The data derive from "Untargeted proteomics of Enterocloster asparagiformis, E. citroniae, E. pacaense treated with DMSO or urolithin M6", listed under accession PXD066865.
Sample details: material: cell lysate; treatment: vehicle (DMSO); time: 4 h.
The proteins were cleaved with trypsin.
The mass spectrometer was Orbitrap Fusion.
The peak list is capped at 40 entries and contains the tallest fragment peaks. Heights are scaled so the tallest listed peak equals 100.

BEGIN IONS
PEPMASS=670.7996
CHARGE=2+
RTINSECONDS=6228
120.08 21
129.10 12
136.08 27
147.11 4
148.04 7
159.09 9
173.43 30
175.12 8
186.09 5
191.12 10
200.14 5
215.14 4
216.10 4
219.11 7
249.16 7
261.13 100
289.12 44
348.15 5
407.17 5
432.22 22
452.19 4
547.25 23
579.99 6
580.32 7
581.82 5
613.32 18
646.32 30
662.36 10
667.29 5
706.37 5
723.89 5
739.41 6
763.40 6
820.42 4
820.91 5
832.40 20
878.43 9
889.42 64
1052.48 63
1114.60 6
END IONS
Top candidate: (fo)-M(ox)LYGWVDAGER, 0.70
Observed mass: 1339.585 Da
Peak labels:
mz,ion
136.08,imm. Y
148.04,a1
159.09,imm. W
175.12,y1
261.13,a2
289.12,b2
407.17,int(YGW)
432.22,y4
452.19,b3
547.25,y5
646.32,y6
832.40,y7
889.42,y8
1052.48,y9